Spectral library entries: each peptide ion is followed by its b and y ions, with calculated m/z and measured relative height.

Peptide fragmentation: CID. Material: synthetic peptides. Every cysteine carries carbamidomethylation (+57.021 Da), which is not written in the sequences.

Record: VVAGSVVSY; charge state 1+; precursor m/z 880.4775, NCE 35
269.113,3.0 y2
270.181,2.0 b3
327.203,5.0 b4
368.182,10.0 y3
414.235,31.0 b5
467.250,13.0 y4
513.303,93.0 b6
554.282,3.0 y5
611.304,8.0 y6
612.372,100.0 b7
682.341,45.0 y7
699.404,38.0 b8

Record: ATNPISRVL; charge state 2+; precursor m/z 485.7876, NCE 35
173.092,4.0 b2
231.170,3.0 y2
287.135,10.0 b3
294.197,1.0 y5++
342.724,13.0 y6++
370.706,3.0 b7++
384.188,3.0 b4
387.271,7.0 y3
399.745,94.0 y7++
420.240,67.0 b8++
450.269,5.0 y8++
474.303,14.0 y4
497.272,2.0 b5
584.304,2.0 b6
587.388,6.0 y5
684.440,100.0 y6
740.405,6.0 b7
798.483,18.0 y7
839.473,9.0 b8

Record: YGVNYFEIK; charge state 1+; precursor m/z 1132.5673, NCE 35
320.160,2.0 b3
389.239,22.0 y3
434.203,29.0 b4
536.308,89.0 y4
597.267,32.0 b5
699.371,100.0 y5
744.335,25.0 b6
813.414,72.0 y6
873.378,81.0 b7
912.483,25.0 y7
969.504,93.0 y8
986.462,73.0 b8

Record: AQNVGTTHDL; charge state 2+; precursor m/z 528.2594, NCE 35
200.103,27.0 b2
247.129,3.0 y2
314.146,21.0 b3
384.188,6.0 y3
413.214,46.0 b4
428.712,2.0 y8++
462.712,11.0 b9++
470.236,8.0 b5
485.235,14.0 y4
492.741,7.0 y9++
571.283,4.0 b6
586.283,11.0 y5
643.305,100.0 y6
672.331,1.0 b7
742.373,19.0 y7
809.390,5.0 b8
856.416,69.0 y8

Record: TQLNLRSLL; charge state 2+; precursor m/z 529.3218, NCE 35
230.114,30.9 b2
245.186,5.5 y2
332.218,14.6 y3
343.198,10.9 b3
358.227,1.8 y6++
363.716,7.3 b6++
407.233,18.2 b7++
414.769,14.6 y7++
457.241,36.4 b4
463.775,100.0 b8++
478.798,10.9 y8++
488.319,20.0 y4
570.325,5.5 b5
601.403,10.9 y5
715.446,32.7 y6
726.426,10.9 b6
813.458,12.7 b7
828.530,74.6 y7
926.542,9.1 b8

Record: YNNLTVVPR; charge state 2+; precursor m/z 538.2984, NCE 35
175.119,3.0 y1
272.172,52.0 y2
278.114,24.0 b2
371.240,53.0 y3
392.156,14.0 b3
456.767,2.0 y8++
470.309,31.0 y4
505.241,44.0 b4
571.356,100.0 y5
606.288,10.0 b5
684.440,20.0 y6
705.357,17.0 b6
798.483,36.0 y7
804.425,17.0 b7
912.526,3.0 y8

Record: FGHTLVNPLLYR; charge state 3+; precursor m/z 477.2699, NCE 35
328.182,3.0 b6++
331.205,100.0 y5++
338.182,24.0 y2
385.203,17.0 b7++
388.227,21.0 y6++
433.730,42.0 b8++
451.266,78.0 y3
490.272,21.0 b9++
546.814,17.0 b10++
556.288,3.0 b5
564.350,10.0 y4
655.356,17.0 b6
661.403,53.0 y5
769.399,30.0 b7
775.446,3.0 y6

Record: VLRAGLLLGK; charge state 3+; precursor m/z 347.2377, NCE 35
147.113,6.0 y1
159.113,6.0 y3++
185.134,17.0 b3++
204.134,22.0 y2
213.160,8.0 b2
215.655,27.0 y4++
249.163,2.0 b5++
272.197,4.0 y5++
305.705,18.0 b6++
317.218,74.0 y3
362.247,17.0 b7++
369.261,5.0 b3
414.277,69.0 y8++
418.789,8.0 b8++
430.302,43.0 y4
440.298,2.0 b4
470.819,100.0 y9++
497.319,6.0 b5
543.386,2.0 y5
610.404,36.0 b6
723.488,9.0 b7

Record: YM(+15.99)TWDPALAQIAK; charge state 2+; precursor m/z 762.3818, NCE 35
311.106,23.0 b2
331.234,5.0 y3
412.154,12.0 b3
459.293,8.0 y4
530.330,20.0 y5
598.233,13.0 b4
607.332,2.0 y11++
643.414,7.0 y6
680.850,4.0 y12++
713.260,45.0 b5
714.451,14.0 y7
811.504,100.0 y8
881.350,5.0 b7
926.531,57.0 y9
994.434,13.0 b8
1065.471,9.0 b9
1112.610,35.0 y10
1193.530,6.0 b10
1213.658,87.0 y11
1306.614,6.0 b11
1377.651,4.0 b12

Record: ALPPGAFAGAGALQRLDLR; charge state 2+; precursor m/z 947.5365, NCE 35
288.203,30.0 y2
403.230,2.0 y3
516.314,2.0 y4
585.341,1.0 y11++
654.361,2.0 b7
672.415,2.0 y5
689.883,1.0 b15++
694.394,1.0 y13++
725.398,3.0 b8
758.423,6.0 y15++
782.420,2.0 b9
800.474,1.0 y6
803.939,2.0 b17++
806.950,2.0 y16++
853.457,2.0 b10
855.476,71.0 y17++
910.478,2.0 b11
912.018,2.0 y18++
913.558,1.0 y7
981.515,3.0 b12
1041.616,2.0 y9
1169.675,2.0 y11
1222.658,1.0 b14
1240.712,2.0 y12
1378.759,1.0 b15
1387.781,2.0 y13
1491.843,1.0 b16
1606.870,100.0 b17
1612.892,2.0 y16
1719.954,5.0 b18